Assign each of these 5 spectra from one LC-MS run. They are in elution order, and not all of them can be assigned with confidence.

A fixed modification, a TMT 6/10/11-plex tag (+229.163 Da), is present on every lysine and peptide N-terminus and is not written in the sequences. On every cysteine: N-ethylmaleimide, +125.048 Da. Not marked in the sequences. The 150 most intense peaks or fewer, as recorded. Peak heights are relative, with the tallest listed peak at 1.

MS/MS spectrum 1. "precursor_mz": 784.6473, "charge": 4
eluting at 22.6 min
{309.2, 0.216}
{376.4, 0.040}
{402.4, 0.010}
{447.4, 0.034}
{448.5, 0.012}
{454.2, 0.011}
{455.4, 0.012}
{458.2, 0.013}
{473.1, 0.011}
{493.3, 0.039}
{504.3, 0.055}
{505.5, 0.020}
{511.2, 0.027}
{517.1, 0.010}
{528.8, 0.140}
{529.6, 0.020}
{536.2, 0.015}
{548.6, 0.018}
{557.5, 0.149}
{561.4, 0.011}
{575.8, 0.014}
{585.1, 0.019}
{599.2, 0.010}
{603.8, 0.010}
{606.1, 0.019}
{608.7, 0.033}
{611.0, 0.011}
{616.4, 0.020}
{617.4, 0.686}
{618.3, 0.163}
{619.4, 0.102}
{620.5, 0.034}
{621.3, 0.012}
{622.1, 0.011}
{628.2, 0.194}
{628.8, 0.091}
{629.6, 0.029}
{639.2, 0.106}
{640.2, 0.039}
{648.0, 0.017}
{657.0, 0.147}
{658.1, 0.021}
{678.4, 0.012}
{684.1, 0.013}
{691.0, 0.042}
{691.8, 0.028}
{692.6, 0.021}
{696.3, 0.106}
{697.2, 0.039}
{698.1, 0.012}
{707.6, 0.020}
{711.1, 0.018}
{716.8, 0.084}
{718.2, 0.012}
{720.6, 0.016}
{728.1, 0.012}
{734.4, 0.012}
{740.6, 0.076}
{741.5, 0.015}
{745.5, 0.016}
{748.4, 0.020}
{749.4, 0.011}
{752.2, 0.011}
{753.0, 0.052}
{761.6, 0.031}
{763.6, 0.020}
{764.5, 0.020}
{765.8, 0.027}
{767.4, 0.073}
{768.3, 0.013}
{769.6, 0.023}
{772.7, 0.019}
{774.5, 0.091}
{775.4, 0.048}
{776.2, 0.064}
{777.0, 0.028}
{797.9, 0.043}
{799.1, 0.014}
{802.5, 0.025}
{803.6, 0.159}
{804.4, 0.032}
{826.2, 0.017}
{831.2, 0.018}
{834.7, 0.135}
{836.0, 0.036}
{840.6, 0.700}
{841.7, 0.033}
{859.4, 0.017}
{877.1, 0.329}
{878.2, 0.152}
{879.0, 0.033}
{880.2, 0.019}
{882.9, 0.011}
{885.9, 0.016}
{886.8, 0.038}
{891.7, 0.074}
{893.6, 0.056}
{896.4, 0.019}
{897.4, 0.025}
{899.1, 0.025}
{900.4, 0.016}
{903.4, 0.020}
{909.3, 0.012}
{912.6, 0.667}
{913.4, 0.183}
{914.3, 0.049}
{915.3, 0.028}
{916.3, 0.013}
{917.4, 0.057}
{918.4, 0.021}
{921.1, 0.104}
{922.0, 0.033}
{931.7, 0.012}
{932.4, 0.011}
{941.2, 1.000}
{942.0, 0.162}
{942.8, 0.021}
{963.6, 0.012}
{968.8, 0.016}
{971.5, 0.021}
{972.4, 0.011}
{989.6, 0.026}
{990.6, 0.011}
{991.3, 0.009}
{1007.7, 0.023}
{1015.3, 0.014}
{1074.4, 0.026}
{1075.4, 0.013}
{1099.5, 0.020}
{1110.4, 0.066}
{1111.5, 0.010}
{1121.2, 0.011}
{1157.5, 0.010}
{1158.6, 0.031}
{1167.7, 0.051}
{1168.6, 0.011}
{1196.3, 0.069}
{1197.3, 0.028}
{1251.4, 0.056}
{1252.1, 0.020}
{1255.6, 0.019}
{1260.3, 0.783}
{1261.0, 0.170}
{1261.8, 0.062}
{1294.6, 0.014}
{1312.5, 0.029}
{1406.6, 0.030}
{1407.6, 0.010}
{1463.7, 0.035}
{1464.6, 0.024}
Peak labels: 376.4: y1 +K | 447.4: y2 +A | 504.3: y3 +G | 617.4: y4 +P(+15.99) | 309.2: y4 2+ | 802.5: y6 +GQ | 917.4: y7 +D | 1158.6: y10 +P(+15.99)GA | 628.2: y11 2+ +P | 657.0: y12 2+ +G | 528.8: b9 2+ | 557.5: b10 2+ +G | 803.6: b16 2+ | 877.1: b17 2+ +F | 912.6: b18 2+ +A | 941.2: b19 2+ +G | 989.6: b20 2+ +P | 1167.7: b24 2+ | 1260.3: b26 2+ +GQ | 971.5: y8-NH3 | 448.5: y2 13C | 505.5: y3 13C | 618.3: y4 13C | 918.4: y7 13C | 972.4: y8-NH3 13C
First choice: GAP(+15.99)GDRGEAGPP(+15.99)GPAGFAGPP(+15.99)GADGQP(+15.99)GAK
ID confidence: medium, 70%
Precursor neutral mass: 3134.560 Da

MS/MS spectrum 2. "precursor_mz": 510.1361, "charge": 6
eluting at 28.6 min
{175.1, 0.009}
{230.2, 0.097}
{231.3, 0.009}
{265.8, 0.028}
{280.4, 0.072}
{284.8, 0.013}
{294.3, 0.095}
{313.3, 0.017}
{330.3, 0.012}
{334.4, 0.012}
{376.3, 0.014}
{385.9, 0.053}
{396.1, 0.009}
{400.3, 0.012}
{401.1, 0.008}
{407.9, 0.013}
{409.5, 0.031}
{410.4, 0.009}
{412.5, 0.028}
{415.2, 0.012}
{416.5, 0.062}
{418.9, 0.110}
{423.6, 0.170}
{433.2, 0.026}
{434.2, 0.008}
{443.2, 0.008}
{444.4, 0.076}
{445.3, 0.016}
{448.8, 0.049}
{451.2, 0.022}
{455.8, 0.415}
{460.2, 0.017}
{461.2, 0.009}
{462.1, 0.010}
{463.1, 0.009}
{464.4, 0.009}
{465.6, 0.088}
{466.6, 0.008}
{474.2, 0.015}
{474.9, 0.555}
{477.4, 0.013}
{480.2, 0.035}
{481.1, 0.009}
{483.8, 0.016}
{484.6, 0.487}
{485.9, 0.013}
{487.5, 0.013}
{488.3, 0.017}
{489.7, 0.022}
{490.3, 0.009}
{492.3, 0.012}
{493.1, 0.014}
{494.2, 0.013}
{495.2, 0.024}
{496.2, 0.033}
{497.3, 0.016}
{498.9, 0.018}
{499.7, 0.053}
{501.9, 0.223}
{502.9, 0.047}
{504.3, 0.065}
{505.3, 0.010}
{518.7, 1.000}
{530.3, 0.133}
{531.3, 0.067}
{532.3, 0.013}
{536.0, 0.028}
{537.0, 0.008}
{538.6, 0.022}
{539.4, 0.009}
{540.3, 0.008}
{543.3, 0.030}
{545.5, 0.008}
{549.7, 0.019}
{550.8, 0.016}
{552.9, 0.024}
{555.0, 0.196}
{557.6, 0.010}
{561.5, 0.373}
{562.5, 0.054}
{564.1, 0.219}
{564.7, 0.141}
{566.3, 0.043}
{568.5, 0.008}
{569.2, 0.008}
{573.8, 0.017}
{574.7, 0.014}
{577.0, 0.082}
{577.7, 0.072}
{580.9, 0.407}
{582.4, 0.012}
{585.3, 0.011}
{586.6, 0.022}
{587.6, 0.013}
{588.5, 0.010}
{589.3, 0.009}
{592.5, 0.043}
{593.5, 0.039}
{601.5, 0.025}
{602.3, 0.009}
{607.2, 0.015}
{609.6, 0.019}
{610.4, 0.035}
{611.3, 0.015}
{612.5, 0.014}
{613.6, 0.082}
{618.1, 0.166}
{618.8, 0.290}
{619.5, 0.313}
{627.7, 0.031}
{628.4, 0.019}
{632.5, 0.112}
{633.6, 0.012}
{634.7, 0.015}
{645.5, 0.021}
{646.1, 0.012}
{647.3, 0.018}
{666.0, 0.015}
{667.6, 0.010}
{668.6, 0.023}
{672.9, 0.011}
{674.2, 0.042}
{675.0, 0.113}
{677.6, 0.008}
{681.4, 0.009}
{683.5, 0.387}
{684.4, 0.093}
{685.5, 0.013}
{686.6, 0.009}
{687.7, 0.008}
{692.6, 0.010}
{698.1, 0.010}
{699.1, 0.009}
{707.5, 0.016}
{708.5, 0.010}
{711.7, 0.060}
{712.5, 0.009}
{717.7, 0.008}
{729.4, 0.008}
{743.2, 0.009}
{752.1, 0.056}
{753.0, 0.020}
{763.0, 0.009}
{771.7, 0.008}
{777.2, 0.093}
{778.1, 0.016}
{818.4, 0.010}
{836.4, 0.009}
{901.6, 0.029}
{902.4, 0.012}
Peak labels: 433.2: y4 | 530.3: y5 +P | 561.5: y8 2+ +SFK | 618.8: y9 2+ +D | 683.5: y10 2+ +E | 752.1: y11 2+ +H | 501.9: y11 3+ | 294.3: b1 2+ +K | 777.2: b8 2+ | 564.1: b9 3+ +H | 434.2: y4 13C
First choice: KPIKVPAMHEDSFKPSGNR picked at isotope +1
ID confidence: fairly high, 95%
Explained intensity: 21%; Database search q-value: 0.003; Precursor neutral mass: 3054.773 Da (M+1 peak)

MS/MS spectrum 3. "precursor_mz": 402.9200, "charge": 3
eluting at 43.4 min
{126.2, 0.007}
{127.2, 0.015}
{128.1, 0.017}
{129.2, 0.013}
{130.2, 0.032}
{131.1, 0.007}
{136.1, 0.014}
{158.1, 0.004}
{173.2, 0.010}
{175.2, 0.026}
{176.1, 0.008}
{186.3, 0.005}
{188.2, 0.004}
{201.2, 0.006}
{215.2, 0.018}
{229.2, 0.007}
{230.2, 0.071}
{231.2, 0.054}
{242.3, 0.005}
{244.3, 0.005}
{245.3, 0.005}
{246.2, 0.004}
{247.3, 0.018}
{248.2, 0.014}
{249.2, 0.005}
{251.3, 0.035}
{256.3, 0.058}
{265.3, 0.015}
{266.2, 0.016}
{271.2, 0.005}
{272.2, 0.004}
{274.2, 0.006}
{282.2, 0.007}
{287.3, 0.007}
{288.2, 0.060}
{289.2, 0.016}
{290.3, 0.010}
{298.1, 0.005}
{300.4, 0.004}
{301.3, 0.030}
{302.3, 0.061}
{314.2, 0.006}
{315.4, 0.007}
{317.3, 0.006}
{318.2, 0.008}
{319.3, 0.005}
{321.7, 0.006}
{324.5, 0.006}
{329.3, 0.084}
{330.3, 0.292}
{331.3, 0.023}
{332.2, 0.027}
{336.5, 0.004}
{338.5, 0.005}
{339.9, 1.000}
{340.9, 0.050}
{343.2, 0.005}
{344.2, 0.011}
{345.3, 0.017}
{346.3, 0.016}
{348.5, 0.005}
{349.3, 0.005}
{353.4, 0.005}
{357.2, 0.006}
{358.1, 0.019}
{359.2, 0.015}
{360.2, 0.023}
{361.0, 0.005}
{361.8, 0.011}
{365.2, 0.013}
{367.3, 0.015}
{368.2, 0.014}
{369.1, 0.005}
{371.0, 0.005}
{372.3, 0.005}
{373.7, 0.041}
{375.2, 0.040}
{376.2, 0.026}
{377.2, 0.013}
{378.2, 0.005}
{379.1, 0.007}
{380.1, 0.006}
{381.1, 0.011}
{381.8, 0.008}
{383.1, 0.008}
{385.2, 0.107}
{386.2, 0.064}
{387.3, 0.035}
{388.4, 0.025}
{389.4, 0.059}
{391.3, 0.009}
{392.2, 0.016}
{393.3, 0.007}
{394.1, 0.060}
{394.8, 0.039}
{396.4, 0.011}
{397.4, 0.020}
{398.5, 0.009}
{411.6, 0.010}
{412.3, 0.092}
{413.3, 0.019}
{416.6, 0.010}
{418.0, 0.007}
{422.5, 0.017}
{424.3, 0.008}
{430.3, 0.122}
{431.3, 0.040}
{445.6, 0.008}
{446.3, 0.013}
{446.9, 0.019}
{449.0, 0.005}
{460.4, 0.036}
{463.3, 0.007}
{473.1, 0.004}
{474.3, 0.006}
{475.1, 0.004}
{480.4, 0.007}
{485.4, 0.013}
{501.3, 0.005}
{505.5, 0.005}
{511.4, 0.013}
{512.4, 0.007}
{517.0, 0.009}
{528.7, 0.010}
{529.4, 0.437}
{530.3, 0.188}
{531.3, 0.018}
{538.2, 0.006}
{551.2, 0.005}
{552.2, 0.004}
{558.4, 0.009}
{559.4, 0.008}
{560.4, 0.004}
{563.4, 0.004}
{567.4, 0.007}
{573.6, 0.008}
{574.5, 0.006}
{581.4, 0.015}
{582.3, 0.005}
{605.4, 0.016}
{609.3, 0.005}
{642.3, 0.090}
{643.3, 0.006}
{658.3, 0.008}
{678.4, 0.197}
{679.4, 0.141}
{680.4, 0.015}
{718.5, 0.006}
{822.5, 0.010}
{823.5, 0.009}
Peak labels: 175.2: y1 +R | 288.2: y2 +I | 385.2: y3 +P | 678.4: y6 +PN(-17.03)V | 339.9: y6 2+ | 389.4: y7 2+ +V | 329.3: b1 +V | 430.3: b2 +T | 529.4: b3 +V | 460.4: b7 2+ | 301.3: a1 | 431.3: b2 13C | 530.3: b3 13C
First choice: VTVPN(-17.03)VPIR
ID confidence: medium, 75%
Precursor neutral mass: 1205.738 Da

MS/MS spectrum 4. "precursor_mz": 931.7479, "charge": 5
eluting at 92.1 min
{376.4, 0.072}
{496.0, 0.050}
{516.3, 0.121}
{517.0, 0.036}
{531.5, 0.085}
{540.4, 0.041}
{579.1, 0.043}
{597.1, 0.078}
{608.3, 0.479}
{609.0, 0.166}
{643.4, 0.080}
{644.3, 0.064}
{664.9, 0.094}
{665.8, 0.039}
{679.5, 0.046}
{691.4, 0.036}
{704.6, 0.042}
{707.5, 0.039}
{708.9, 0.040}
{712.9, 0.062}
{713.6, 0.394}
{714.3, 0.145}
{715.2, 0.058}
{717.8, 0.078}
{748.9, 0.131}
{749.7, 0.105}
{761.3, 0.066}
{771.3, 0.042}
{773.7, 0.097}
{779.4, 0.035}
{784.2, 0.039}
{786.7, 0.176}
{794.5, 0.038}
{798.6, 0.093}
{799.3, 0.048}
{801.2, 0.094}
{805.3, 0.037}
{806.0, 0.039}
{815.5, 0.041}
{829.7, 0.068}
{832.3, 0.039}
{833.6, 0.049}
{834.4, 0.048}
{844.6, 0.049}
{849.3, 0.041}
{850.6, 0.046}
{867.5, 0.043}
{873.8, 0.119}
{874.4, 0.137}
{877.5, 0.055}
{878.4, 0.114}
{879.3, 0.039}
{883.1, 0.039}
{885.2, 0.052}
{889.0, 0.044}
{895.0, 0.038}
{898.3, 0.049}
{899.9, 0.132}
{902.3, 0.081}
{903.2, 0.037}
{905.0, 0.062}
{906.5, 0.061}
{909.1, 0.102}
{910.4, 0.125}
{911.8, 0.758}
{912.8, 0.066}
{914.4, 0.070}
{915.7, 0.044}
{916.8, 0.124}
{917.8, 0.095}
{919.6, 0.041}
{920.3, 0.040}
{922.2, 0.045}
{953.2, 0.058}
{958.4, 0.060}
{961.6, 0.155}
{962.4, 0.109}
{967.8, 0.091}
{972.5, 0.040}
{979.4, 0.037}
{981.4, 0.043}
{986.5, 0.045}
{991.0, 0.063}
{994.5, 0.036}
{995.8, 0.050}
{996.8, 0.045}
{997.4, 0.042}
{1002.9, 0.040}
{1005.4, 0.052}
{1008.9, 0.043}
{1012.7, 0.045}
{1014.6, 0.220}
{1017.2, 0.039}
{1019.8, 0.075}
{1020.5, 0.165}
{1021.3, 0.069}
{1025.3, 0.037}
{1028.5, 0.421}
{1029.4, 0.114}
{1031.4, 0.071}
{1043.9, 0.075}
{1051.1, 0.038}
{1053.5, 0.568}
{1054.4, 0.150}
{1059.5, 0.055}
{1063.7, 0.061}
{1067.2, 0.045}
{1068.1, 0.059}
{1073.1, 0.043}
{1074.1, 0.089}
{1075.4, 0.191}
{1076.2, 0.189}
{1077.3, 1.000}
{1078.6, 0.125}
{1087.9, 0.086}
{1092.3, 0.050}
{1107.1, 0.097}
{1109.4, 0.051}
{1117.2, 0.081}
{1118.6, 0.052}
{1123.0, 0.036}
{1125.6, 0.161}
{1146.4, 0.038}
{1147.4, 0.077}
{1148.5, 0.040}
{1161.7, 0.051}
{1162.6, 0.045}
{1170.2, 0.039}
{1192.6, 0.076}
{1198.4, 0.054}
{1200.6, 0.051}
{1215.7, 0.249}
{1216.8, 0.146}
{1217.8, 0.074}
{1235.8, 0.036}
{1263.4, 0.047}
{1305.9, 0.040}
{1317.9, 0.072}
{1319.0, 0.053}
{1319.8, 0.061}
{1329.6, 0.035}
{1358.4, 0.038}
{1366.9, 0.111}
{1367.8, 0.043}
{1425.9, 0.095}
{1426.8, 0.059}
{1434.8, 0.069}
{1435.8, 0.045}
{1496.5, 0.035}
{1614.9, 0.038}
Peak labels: 376.4: y1 +K | 516.3: y5 2+ | 1215.7: y7 +PS | 608.3: y7 2+ | 664.9: y8 2+ +I | 1425.9: y9 +P | 713.6: y9 2+ | 748.9: y10 2+ +A | 798.6: y11 2+ +V | 1028.5: y23 3+ | 1074.1: y24 3+ +H | 1117.2: y25 3+ +E | 1305.9: b10 | 1434.8: b11 +E | 899.9: b14 2+ +HPE | 1366.9: b20 2+ | 911.8: b20 3+ | 967.8: b22 3+ +PA | 1020.5: b24 3+ +SA | 1053.5: b25 3+ +V | 1077.3: b26 3+ +A | 1216.8: y7 13C | 1426.8: y9 13C | 1435.8: b11 13C
First choice: LVHINTTALLEHPEYKGPFLPASAVAPIPSPSNKK picked at isotope +1
ID confidence: fairly high, 85%
Alternatives: LVHIN(+0.98)TTALLEHPEYKGPFLPASAVAPIPSPSNKK (very low, 10%)
Deamidation and a 13C precursor both add about 1 Da.
Explained intensity: 40%; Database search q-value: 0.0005; Precursor neutral mass: 4653.703 Da (M+1 peak)

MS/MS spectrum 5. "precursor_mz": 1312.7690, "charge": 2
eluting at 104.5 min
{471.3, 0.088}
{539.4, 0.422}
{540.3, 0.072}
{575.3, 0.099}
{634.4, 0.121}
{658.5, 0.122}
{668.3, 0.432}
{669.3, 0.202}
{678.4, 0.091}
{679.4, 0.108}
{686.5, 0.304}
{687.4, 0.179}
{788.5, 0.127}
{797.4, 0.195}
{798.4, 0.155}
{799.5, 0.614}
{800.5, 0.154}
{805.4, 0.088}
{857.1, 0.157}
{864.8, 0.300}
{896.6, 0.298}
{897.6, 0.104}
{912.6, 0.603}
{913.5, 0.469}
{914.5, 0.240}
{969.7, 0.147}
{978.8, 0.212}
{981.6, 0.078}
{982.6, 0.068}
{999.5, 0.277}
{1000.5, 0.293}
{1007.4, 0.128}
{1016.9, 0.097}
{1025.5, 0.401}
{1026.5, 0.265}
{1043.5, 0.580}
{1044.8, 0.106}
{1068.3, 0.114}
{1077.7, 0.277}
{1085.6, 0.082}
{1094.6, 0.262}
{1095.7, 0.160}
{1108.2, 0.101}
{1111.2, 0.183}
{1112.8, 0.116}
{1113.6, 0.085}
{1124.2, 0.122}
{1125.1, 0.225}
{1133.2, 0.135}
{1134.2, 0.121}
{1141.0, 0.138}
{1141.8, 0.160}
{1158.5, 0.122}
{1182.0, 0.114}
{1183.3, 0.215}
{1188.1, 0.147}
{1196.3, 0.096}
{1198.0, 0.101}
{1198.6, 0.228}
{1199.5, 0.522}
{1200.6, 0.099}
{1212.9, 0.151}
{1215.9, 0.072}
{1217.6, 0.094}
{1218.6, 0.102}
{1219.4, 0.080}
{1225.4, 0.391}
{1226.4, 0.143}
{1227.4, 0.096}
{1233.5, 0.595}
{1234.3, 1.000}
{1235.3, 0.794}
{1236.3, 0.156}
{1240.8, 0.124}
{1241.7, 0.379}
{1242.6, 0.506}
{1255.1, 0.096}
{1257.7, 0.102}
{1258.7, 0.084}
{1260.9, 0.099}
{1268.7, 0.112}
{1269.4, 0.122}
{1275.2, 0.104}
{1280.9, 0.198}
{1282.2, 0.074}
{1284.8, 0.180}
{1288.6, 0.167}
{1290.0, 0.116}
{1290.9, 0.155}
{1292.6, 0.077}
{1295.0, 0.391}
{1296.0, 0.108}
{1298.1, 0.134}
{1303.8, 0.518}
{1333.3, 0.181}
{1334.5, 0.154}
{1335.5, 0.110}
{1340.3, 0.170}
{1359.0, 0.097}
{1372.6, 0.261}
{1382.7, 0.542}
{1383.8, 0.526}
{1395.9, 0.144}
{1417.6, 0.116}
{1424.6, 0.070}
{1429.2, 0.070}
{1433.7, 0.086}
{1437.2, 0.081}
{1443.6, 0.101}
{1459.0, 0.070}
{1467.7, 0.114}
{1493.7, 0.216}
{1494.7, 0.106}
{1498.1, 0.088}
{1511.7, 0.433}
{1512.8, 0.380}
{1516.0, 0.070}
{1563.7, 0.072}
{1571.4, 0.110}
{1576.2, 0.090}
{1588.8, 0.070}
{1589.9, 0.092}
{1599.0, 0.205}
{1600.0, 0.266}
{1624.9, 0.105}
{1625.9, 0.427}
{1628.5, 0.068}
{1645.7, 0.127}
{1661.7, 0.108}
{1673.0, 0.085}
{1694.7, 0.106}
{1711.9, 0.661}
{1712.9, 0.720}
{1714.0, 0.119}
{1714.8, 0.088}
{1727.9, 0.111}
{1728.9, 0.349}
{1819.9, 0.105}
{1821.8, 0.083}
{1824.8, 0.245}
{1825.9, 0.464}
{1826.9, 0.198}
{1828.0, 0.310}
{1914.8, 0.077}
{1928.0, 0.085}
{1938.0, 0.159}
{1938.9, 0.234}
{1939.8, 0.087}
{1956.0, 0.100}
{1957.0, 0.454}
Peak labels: 539.4: y2 +YK | 668.3: y3 +E | 797.4: y4 +E | 896.6: y5 +V | 1025.5: y6 +E | 1382.7: y7 +K | 1511.7: y8 +E | 1624.9: y9 +L | 1711.9: y10 +S | 471.3: b2 +LQ | 686.5: b4 +SQ | 799.5: b5 +L | 912.6: b6 +L | 999.5: b7 +S | 1112.8: b8 +L | 1241.7: b9 +E | 1599.0: b10 +K | 1493.7: y8-H2O | 981.6: b7-H2O | 687.4: b4 13C | 800.5: b5 13C | 897.6: y5 13C | 1026.5: y6 13C | 1113.6: b8 13C | 1383.8: y7 13C | 1494.7: y8-H2O 13C | 1512.8: y8 13C | 1712.9: y10 13C
First choice: LQSQLLSLEKEVEEYK picked at isotope +1
ID confidence: high, 99%
Explained intensity: 29%; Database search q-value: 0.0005; Precursor neutral mass: 2623.523 Da (M+1 peak)

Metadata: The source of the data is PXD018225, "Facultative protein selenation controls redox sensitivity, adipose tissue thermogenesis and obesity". The sample comes from Mus musculus. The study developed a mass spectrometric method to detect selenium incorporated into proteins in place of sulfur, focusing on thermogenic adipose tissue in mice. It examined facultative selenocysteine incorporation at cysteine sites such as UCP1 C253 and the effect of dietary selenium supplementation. Tissue homogenized with TCEP and iodoacetamide or NEM alkylation, LysC/trypsin digestion, C18 SPE; nanoLC C18 180 min gradient, data-dependent MS/MS on Orbitrap (Fusion/Velos), some experiments with TMT SPS-MS3 quantitation. Digest: trypsin. The measurements used LTQ Orbitrap Velos as the mass spectrometer and CID for fragmentation. Fragment masses are of low resolution, good to about 0.5 m/z.